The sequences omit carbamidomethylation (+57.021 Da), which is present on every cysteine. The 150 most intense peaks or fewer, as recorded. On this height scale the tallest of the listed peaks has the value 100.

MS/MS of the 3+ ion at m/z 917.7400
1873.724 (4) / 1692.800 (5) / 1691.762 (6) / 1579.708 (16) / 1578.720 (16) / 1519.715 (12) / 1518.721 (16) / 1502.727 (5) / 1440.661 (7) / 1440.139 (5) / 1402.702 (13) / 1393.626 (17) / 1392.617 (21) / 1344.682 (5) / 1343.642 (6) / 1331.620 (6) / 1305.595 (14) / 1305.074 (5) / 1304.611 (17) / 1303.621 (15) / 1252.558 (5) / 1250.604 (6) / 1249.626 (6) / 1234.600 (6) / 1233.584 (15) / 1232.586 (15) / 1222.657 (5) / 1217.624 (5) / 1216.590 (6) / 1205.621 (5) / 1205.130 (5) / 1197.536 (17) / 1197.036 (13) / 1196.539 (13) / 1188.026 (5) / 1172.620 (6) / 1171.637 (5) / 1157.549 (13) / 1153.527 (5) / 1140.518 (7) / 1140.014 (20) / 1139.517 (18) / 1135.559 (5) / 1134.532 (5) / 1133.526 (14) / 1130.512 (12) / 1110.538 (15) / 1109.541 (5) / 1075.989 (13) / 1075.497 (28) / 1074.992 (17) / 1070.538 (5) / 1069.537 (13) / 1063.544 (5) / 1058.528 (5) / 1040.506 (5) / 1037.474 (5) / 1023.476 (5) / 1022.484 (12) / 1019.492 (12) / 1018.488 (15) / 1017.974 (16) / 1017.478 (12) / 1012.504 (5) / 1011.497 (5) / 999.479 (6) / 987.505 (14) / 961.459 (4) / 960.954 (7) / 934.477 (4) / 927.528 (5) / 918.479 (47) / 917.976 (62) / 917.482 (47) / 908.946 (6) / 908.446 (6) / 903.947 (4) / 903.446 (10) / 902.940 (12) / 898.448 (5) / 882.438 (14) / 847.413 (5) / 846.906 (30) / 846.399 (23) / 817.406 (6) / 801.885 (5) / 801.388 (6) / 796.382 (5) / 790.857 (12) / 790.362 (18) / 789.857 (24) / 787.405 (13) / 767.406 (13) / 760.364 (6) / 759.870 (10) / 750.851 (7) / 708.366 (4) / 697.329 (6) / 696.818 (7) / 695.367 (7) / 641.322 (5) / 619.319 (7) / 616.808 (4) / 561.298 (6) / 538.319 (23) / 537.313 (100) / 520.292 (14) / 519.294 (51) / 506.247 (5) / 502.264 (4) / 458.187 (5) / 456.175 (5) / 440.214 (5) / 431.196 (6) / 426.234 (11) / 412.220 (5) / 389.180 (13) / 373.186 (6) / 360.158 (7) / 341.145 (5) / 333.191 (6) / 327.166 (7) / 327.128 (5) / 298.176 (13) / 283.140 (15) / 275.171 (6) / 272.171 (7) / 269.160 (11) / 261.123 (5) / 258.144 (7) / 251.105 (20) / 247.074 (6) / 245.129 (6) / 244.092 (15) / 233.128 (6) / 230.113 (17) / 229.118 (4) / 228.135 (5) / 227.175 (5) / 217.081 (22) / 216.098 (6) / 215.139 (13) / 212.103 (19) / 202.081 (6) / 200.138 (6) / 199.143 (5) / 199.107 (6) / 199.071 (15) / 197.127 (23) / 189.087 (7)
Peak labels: y2 275.171, y4 519.294, y6 767.406, y7 882.438, y9 1133.526, y10 1232.586, y10 2+ 616.808, y11 1392.617, y11 2+ 696.818, y12 1578.720, y12 2+ 789.857, y13 1691.762, y13 2+ 846.399, y14 2+ 902.940, y16 2+ 1017.478, y17 2+ 1074.992, y18 2+ 1139.517, y19 2+ 1196.539, b3 230.113, y2-NH3 258.144, y4-NH3 502.264, y18-H2O 2+ 1130.512, y19-NH3 2+ 1188.026, y20-NH3 2+ 1252.558, b3-H2O 212.103, b4-H2O 341.145, b5-NH3 456.175, PFQ internal 373.186, DNDI internal 458.187, y12 2+ M+1 790.362, y12 2+ M+2 790.857, y13 2+ M+1 846.906, y13 2+ M+2 847.413, y14 2+ M+1 903.446, y14 2+ M+2 903.947, y16 2+ M+1 1017.974, y17 2+ M+1 1075.497, y17 2+ M+2 1075.989, y9 M+1 1134.532, y18 2+ M+1 1140.014, y18 2+ M+2 1140.518, y19 2+ M+1 1197.036, y19 2+ M+2 1197.536, y10 M+1 1233.584, y11 M+1 1393.626
Sequence: AASENEDNDILWCVNHDTFPFQK picked at isotope +1
Probability: 0.55
Next best: AASEN[+0.9840]EDNDILWCVNHDTFPFQK (0.35)
The 1 Da shift has two readings: isotope or deamidation.
Species: Homo sapiens

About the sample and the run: Derived from Homo sapiens. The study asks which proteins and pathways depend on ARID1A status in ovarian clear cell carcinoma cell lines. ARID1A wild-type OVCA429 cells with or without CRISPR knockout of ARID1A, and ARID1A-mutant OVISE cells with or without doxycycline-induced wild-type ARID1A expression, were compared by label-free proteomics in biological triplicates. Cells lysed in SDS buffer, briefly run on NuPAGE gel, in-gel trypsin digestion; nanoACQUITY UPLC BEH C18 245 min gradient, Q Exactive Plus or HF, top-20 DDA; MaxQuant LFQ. Experimental condition: material: cultured cells; medium: RPMI 1640 with 10% fetal calf serum. The peptide ions were fragmented by HCD.